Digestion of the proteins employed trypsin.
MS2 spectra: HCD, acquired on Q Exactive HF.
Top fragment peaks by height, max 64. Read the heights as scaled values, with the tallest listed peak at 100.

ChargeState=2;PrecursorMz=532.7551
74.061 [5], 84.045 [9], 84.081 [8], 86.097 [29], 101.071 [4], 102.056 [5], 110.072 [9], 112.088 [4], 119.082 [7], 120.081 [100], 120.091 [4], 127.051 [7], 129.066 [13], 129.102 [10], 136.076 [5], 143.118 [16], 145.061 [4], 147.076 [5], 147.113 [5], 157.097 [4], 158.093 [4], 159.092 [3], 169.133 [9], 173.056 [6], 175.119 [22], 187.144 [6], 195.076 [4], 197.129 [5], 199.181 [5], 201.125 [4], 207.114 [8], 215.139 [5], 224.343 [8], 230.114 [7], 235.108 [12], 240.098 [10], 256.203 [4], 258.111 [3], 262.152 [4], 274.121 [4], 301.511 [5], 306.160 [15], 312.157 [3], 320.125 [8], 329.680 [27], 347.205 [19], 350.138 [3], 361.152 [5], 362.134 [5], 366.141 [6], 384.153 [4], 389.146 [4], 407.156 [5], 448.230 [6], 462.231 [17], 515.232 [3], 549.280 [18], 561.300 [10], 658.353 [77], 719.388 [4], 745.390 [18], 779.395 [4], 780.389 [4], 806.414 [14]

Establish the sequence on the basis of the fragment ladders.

With m/z 532.7551 and charge 2+, the precursor has a neutral mass of 1063.496 Da.

The y ladder begins at 19.018 (water plus a proton) and is read from the C-terminus:
y1 175.119: +156.101 = R
y3 347.205: +172.086 = possibly A + T
y4 462.231: +115.026 = D
y5 561.300: +99.069 = V
y6 658.353: +97.053 = P
y7 745.390: +87.037 = S
Spacing between the final y ion and MH+: 319.11 = a gap that this step does not resolve

b ions, from the N-terminus, starting at a proton (1.007):
b2 173.056: +172.049 = possibly D + G
b3 320.125: +147.069 = F
b4 407.156: +87.031 = S

Sequence with mass gaps: [172.049 Da]FSPVD[172.086 Da]R.

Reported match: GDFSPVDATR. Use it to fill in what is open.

172.049 Da is GD, whose residues add up to 172.048.
172.086 Da is AT, whose residues add up to 172.085.
Total: 1063.493 Da calculated, 1063.496 Da from the precursor.

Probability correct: 99%
Peak assignments:
imm F: 120.081
y6: 658.353
y6++: 329.680
y1: 175.119
y3: 347.205
y7: 745.390
y4: 462.231
FS internal: 235.108
y5: 561.300
PV-CO internal: 169.133
b3: 320.125
FS-CO internal: 207.114
b2: 173.056
imm T: 74.061
b4: 407.156
PV internal: 197.129
b4-H2O: 389.146
y1-NH3: 158.093
imm R-NH3: 112.088
a2: 145.061
DFS internal: 350.138
PVD internal: 312.157